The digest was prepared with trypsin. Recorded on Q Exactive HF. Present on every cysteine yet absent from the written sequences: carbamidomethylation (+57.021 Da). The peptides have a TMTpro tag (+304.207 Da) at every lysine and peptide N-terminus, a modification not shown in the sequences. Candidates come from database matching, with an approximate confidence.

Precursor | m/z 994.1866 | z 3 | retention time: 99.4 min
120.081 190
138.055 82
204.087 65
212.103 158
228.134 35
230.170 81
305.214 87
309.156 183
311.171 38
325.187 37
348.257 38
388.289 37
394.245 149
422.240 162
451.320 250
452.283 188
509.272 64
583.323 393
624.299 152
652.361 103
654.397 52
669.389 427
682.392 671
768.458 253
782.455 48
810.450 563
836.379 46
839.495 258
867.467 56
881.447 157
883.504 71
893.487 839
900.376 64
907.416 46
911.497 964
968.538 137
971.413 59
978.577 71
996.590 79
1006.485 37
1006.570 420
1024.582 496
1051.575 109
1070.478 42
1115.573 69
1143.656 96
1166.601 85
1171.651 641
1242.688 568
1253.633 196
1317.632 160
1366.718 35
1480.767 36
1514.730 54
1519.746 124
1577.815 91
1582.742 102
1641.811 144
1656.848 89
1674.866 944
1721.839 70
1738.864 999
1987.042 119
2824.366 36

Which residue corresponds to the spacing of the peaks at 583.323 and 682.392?
Spacing 99.069 -> valine (V), residue mass 99.068.

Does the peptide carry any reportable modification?
Yes - oxidation on M15 and dioxidation on W19.

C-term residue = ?
K, that is, lysine.

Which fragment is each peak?
451.320 is y1 +K | 669.389 is y2 +W(diox) | 768.458 is y3 +V | 839.495 is y4 +A | 968.538 is y5 +E | 1115.573 is y6 +M(ox) | 1317.632 is y8 +SD | 1641.811 is y11 +PNI | 1738.864 is y12 +P | 452.283 is b1 +F | 583.323 is b2 +M | 682.392 is b3 +V | 810.450 is b4 +Q | 911.497 is b5 +T | 1024.582 is b6 +I | 1171.651 is b7 +F | 1242.688 is b8 +A | 652.361 is y2-17 | 1051.575 is y6-64 | 1166.601 is y7-64 | 1253.633 is y8-64 | 1366.718 is y9-64 | 1480.767 is y10-64 | 1577.815 is y11-64 | 1674.866 is y12-64 | 1721.839 is y12-17 | 893.487 is b5-18 | 1006.570 is b6-18 | 654.397 is a3 | 782.455 is a4 | 883.504 is a5 | 996.590 is a6 | 1143.656 is a7 | 212.103 is internal PN | 228.134 is internal VQ | 309.156 is internal PPN | 325.187 is internal PNI | 422.240 is internal PPNI | 509.272 is internal PPNIS | 624.299 is internal PPNISD | 120.081 is F immonium | 305.214 is tag ion

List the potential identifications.
#1 FMVQTIFAPPNISDM(ox)EAVW(diox)K: probable, 90%

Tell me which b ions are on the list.
b1, b2, b3, b4, b5, b6, b7 and b8.

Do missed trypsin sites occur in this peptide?
No site was missed.

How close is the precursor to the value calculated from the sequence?
We calculate m/z 994.1863, so the error is +0.3 ppm.

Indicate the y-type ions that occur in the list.
y1, y2, y3, y4, y5, y6, y8, y11 and y12.